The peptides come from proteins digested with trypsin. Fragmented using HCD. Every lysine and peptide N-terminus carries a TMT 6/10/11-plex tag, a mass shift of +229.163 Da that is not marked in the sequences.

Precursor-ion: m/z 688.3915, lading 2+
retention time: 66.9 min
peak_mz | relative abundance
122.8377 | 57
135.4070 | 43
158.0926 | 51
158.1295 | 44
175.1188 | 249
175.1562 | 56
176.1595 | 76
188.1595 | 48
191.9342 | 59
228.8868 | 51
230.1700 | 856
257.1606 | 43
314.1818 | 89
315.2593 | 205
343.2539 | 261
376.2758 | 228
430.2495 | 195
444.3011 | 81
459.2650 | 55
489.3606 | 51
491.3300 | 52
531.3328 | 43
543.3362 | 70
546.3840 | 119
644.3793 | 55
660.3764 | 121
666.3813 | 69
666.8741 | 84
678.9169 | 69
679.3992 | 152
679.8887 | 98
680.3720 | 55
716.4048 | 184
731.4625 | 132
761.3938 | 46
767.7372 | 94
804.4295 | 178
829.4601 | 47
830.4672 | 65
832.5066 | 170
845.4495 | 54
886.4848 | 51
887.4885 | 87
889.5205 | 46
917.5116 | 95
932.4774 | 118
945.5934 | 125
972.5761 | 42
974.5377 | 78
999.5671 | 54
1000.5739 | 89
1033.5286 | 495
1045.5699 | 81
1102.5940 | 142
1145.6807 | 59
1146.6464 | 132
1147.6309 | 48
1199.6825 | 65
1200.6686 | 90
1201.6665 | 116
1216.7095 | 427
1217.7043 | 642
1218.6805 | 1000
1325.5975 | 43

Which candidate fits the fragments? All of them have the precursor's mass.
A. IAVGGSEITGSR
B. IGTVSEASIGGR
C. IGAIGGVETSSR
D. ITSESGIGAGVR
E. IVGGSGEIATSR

ITSESGIGAGVR, candidate D.

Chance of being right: 99%
Peaks accounted for: 230.1700 whole tag; 1033.5286 y11; 343.2539 b1; 175.1188 y1; 315.2593 a1; 716.4048 y8; 804.4295 b6; 1102.5940 b10; 660.3764 b4; 932.4774 y10; 1201.6665 b11; 917.5116 b7; 314.1818 y3-NH3; 444.3011 b2; 1045.5699 b9; 974.5377 b8; 459.2650 y5; 845.4495 y9; 158.0926 y1-NH3; 889.5205 a7; 257.1606 y2-NH3; 531.3328 b3